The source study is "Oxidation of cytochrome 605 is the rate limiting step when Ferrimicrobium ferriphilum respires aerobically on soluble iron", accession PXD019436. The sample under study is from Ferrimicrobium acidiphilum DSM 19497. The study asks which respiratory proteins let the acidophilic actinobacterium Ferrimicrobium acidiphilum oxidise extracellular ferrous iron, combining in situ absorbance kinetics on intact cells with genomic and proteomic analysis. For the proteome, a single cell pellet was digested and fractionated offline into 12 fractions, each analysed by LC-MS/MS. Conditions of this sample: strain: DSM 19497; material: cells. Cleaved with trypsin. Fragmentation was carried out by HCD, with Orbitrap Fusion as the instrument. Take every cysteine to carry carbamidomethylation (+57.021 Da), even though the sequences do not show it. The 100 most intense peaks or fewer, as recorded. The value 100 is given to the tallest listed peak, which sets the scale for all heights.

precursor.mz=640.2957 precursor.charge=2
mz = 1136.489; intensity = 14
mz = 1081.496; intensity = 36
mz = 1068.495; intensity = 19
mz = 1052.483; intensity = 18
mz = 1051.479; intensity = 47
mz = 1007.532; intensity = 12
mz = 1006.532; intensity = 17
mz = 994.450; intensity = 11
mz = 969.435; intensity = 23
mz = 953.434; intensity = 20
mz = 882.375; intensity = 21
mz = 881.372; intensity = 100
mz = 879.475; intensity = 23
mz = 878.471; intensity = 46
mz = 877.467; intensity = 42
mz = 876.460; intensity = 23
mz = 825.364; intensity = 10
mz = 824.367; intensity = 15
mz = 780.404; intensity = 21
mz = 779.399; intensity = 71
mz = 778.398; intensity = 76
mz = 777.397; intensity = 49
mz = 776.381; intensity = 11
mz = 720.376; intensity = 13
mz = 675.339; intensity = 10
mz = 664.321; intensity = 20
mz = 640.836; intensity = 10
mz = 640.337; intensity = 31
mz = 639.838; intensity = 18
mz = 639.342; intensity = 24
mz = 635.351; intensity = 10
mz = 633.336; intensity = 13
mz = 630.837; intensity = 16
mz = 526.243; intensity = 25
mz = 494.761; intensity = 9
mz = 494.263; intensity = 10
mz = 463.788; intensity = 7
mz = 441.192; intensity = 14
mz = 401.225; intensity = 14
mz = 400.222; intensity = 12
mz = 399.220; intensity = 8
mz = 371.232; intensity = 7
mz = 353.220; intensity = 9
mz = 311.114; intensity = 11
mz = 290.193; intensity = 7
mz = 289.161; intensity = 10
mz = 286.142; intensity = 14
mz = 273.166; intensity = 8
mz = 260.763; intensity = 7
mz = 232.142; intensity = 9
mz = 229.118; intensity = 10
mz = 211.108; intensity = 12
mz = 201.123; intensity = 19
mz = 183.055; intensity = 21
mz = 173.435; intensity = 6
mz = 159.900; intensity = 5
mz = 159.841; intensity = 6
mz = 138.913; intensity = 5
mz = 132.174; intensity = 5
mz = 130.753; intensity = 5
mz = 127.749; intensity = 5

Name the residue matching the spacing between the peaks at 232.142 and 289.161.
Gap of 57.019 observed, consistent with residue mass 57.021 for glycine (G).

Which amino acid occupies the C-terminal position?
R (arginine).

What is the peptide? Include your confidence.
1. EVGLGCNNFGGR (confidence 99%)

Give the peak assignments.
a2 at 201.123; b2-H2O at 211.108; b2 at 229.118; y2 at 232.142; b3 at 286.142; y3 at 289.161; a4 at 371.232; b4 at 399.220; y8++ at 441.192; y10++ at 526.243; y6 at 664.321; y7 at 824.367; y7 isotope at 825.364; y8 at 881.372; y8 isotope at 882.375; y9 at 994.450; y10 at 1051.479; y10 isotope at 1052.483

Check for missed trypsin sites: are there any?
It has none.

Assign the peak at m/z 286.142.
What appears at m/z 286.142 is b3, namely the first 3 residues (EVG), charge 1+.

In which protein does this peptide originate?
L-glyceraldehyde 3-phosphate reductase (gpr2, A0A0D8FTV8), residues 15 to 26.